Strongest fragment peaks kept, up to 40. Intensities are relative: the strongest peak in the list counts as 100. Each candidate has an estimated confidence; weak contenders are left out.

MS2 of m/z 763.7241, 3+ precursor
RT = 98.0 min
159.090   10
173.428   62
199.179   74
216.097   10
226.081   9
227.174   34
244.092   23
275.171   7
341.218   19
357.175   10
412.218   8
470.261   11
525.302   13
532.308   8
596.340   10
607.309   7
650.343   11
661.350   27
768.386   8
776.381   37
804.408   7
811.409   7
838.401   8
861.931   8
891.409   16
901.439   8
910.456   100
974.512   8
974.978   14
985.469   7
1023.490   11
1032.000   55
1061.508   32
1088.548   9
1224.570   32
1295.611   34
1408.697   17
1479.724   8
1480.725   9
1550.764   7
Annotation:
* 275.171 = y2 +QK
* 532.308 = y4 +KE
* 661.350 = y5 +E
* 776.381 = y6 +N[Deamidated]
* 891.409 = y7 +D
* 1061.508 = y9 +GL
* 1224.570 = y10 +Y
* 1295.611 = y11 +A
* 1408.697 = y12 +L
* 1479.724 = y13 +A
* 1550.764 = y14 +A
* 811.409 = y15(2+) +A
* 861.931 = y16(2+) +T
* 910.456 = y17(2+) +P
* 974.978 = y18(2+) +E
* 1032.000 = y19(2+) +N
* 1088.548 = y20(2+) +I
* 227.174 = b2 +II
* 341.218 = b3 +N
* 470.261 = b4 +E
* 1023.490 = y19-NH3(2+)
* 650.343 = b6-H2O
* 199.179 = a2
* 216.097 = internal NE-CO
* 226.081 = internal NE-H2O
* 244.092 = internal NE
* 357.175 = internal INE
* 412.218 = internal PTAAA
* 525.302 = internal PTAAAL
* 1480.725 = y13 iso1
Shortlist: {"IINEPTAAALAYGLDN[Deamidated]EKEQK": "99%"}
Modifications: deamidation on N16 | Formula: C100H161N25O36 | Calculated mass: 2288.1536 Da | Mass error: -1.4 ppm | Matched intensity: 83% | Observed mass: 2288.150 Da | Residues the ladder does not order: G13-L14, K18-E19, Q20-K21

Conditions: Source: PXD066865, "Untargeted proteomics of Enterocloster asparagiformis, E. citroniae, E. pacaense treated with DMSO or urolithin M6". Conditions of this sample: material: cell lysate; treatment: vehicle (DMSO); time: 4 h. Proteins were digested with trypsin. For these measurements the instrument was Orbitrap Fusion.